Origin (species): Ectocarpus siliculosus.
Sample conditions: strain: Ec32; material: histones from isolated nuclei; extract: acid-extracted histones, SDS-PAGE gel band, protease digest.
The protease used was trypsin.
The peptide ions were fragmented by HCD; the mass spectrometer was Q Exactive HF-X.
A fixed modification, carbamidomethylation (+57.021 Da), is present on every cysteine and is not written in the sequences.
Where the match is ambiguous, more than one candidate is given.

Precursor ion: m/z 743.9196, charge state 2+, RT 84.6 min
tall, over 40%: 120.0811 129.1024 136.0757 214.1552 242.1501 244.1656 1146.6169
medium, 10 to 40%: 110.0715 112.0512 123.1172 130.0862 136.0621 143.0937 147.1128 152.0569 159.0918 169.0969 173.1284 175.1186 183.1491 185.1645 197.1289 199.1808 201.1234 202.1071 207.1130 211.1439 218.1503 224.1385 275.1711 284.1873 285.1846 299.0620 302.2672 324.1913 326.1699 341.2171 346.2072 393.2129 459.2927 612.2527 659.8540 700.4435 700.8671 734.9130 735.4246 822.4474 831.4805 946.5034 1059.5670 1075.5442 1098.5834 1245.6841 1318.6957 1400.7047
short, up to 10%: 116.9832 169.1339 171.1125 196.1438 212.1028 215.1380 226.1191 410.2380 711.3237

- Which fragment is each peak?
  129.1024: y1-H2O
130.0862: y1-NH3
147.1128: y1
201.1234: y2-NH3
214.1552: a2
218.1503: y2
224.1385: b2-H2O
242.1501: b2
275.1711: y3
324.1913: b3-NH3
341.2171: b3
346.2072: y4
410.2380: b4-H2O
459.2927: y5
700.4435: y8
734.9130: p-H2O^2+
831.4805: y9
946.5034: y10
1146.6169: y12
1245.6841: y13

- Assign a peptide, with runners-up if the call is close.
  QLVSLDMGALIAGAK
Confidence: confident

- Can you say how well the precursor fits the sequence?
  m/z (calc) = 743.9185; error = +1.4 ppm.

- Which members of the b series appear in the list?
  b2 and b3.

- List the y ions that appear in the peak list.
  y1, y2, y3, y4, y5, y8, y9, y10, y12 and y13.